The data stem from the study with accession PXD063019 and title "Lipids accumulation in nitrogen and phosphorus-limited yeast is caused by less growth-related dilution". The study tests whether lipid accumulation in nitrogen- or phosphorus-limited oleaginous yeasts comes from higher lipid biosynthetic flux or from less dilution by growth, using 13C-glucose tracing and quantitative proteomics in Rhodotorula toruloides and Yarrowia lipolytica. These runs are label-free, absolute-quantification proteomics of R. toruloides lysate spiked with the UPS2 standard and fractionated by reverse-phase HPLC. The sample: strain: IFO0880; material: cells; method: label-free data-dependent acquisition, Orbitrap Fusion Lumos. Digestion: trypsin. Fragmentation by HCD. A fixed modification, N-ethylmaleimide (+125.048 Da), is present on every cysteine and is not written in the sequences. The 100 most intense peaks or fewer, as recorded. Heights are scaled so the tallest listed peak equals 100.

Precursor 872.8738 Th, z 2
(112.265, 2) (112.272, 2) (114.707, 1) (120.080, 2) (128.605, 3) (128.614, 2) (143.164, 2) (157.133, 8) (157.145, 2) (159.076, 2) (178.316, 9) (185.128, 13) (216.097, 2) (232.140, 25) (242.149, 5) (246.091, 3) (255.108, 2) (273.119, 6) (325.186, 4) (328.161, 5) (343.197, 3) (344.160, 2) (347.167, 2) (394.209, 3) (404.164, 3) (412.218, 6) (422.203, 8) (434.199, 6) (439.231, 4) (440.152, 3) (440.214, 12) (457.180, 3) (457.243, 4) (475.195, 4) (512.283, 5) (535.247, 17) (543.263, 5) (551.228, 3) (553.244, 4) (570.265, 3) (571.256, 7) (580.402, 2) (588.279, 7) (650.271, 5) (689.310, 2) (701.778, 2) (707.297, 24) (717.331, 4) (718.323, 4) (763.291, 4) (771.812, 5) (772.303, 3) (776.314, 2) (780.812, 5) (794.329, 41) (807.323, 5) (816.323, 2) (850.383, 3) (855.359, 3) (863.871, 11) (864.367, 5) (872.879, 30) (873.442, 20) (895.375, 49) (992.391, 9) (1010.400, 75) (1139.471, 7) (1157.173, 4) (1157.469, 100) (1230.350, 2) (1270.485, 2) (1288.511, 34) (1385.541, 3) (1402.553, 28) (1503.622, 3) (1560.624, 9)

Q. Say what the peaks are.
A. y11 at 1157.469; y10 at 1010.400; y9 at 895.375; y8 at 794.329; y12 at 1288.511; precursor++ at 872.879; y13 at 1402.553; y2 at 232.140; y7 at 707.297; y5 at 535.247; b2 at 185.128; b5-NH3 at 440.214; precursor-H2O++ at 863.871; y15 at 1560.624; y10-H2O at 992.391; a2 at 157.133; b6-NH3 at 571.256; y11-H2O at 1139.471; b6 at 588.279; y4 at 434.199; internal GTN at 273.119; y16-H2O++ at 807.323; y15-H2O++ at 771.812; precursor-H2O++ iso1 at 864.367; y15++ at 780.812; b3 at 242.149; y6 at 650.271; b4-H2O at 325.186; b7-H2O at 717.331; b5 at 457.243; b7-NH3 at 718.323; b5-H2O at 439.231; b8 at 850.383; y15-NH3++ at 772.303; internal NM at 246.091; b6-H2O at 570.265; y13-NH3 at 1385.541; b4 at 343.197; y8-H2O at 776.314; y12-H2O at 1270.485; y16++ at 816.323; y13++ at 701.778; y3 at 347.167; internal TN at 216.097; internal GTN-H2O at 255.108; internal GT at 159.076; imm(F) at 120.080

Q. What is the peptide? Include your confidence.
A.
1. LAGTNMFDTSGDTSDGR (0.99)

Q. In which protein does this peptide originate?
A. Endochitinase (FGENESH: predicted gene_2.566, A0A0K3CEB4, Rhodotorula toruloides), residues 365 to 381; the same sequence is also encoded elsewhere (other genes: 1).

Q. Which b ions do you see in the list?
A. b2, b3, b4, b5, b6 and b8.

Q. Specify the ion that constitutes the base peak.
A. That's y11 at m/z 1157.469, in other words the last 11 residues (FDTSGDTSDGR), charge 1+.